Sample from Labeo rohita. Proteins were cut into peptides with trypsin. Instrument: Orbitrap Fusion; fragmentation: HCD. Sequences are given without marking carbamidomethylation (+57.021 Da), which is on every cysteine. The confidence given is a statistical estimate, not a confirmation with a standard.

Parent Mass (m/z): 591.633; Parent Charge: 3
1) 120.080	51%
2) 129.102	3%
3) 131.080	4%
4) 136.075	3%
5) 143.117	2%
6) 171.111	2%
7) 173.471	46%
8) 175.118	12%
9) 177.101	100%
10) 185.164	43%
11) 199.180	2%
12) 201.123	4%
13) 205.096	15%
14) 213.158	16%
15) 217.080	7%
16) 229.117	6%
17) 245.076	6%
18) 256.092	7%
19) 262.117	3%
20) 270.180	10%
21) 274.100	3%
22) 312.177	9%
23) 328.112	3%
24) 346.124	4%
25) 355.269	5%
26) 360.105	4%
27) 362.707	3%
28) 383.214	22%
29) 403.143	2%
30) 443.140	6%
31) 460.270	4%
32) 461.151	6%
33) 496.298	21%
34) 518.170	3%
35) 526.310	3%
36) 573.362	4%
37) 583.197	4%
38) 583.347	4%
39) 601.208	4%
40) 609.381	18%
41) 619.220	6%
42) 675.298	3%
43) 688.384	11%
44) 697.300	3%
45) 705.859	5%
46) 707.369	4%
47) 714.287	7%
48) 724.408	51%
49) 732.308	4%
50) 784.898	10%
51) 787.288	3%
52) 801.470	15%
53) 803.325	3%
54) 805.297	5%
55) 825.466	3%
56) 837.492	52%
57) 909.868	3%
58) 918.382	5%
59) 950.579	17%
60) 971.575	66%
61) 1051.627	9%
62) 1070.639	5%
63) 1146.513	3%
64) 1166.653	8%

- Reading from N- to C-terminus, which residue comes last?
  Arginine [R].

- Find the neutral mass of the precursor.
  The expression (m/z − 1.00728) × 3 evaluates to 1771.877 Da.

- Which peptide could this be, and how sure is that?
  GFGTDEDTIIDILAHR
Reliability: secure

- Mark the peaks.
  175.118	y_1 +R
312.177	y_2 +H
383.214	y_3 +A
496.298	y_4 +L
609.381	y_5 +I
724.408	y_6 +D
362.707	y_6++
837.492	y_7 +I
950.579	y_8 +I
1051.627	y_9 +T
526.310	y_9++
1166.653	y_10 +D
705.859	y_12++ +DE
784.898	y_14++ +GT
205.096	b_2 +GF
262.117	b_3 +G
805.297	b_8-H2O
918.382	b_9-H2O
177.101	a_2
201.123	int ID-CO
217.080	int TD
229.117	int ID
245.076	int DE
256.092	int GTD-H2O
274.100	int GTD
328.112	int TDE-H2O
346.124	int TDE
360.105	int DED
403.143	int GTDE
461.151	int TDED
120.080	imm(F)